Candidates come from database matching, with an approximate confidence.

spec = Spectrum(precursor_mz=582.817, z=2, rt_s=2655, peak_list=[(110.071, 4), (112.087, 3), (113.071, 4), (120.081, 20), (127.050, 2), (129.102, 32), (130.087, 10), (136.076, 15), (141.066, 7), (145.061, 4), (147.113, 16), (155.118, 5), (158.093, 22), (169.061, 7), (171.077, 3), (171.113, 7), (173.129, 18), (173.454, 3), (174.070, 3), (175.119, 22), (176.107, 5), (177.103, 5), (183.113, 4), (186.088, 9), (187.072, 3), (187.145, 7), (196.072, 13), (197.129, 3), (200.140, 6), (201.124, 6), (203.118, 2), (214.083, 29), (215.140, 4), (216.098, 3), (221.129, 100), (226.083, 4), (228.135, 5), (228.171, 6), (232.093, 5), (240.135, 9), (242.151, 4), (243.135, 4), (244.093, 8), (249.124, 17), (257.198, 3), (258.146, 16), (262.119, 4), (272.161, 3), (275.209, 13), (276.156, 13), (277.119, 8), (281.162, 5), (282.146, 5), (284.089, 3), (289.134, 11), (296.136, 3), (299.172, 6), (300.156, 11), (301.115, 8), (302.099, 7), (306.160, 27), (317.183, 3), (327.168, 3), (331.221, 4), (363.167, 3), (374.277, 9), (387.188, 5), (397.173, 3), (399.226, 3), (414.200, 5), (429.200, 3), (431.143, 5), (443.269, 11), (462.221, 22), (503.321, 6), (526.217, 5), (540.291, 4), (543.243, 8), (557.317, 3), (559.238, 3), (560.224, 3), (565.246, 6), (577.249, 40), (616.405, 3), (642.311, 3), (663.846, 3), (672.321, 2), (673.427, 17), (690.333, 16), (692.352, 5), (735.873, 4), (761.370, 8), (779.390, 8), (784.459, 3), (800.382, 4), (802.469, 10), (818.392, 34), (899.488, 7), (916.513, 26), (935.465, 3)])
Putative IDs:
1) TFNEGLEVKK (very high, 99%)
Modifications: none | Molecular formula: C52H85N13O17 | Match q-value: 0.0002 | Observed mass: 1163.619 Da
Annotated peaks: immonium F at 120.081, y1-H2O at 129.102, y1-NH3 at 130.087, y1 at 147.113, a2 at 221.129, b2 at 249.124, y2-H2O at 257.198, y2 at 275.209, int EGL-H2O at 282.146, int EGL at 300.156, int NEG at 301.115, b3 at 363.167, y3 at 374.277, int GLEV at 399.226, int NEGL at 414.200, int EGLE at 429.200, y4 at 503.321, y5 at 616.405, y6 at 673.427, y7-H2O at 784.459, y7 at 802.469, y8-NH3 at 899.488, y8 at 916.513

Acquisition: Taxon: Fusobacterium nucleatum subsp. nucleatum ATCC 23726. The protein sample was treated with trypsin for digestion. The peptide ions were fragmented by HCD; the mass spectrometer was Orbitrap Fusion.